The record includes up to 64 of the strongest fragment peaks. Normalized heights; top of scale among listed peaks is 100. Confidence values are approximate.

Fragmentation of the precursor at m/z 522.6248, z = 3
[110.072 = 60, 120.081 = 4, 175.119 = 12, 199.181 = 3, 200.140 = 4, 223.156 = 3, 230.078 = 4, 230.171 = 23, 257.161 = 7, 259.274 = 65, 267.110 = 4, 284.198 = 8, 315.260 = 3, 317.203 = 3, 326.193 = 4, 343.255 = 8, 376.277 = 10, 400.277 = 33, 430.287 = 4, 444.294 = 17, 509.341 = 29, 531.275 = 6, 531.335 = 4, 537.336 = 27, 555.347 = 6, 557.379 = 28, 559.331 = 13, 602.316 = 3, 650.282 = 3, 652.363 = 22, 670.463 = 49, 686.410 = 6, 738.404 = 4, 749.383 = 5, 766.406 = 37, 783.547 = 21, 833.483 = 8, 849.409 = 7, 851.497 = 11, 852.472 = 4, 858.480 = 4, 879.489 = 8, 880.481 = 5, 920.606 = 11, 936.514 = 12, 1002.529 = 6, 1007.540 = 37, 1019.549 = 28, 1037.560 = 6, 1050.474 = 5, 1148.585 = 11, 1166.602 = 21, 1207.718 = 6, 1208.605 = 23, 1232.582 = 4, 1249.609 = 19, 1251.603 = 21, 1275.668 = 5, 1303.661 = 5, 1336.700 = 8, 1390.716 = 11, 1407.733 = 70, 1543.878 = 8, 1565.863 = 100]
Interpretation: (tmt)-SLELGEYFK(tmt) with a sodium ion in place of a proton (+21.982 Da); the site is not settled, probability 25% or none of these, probability 75%
What each peak is: 120.081 [imm(F)] | 230.171 [intact tag] | 317.203 [b1] | 376.277 [y1] | 430.287 [b2] | 531.335 [a3] | 559.331 [b3] | 686.410 [y3] | 1007.540 [y6] | 1565.863 [precursor]

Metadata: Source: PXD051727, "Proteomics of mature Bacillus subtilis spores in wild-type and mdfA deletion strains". Material from Bacillus subtilis PY79 was analysed. Conditions of this sample: strain: PY79; material: mature spores; extract: high pH reversed-phase peptide fraction; fraction: 5. Enzyme: trypsin. The instrument in this experiment was Orbitrap Fusion.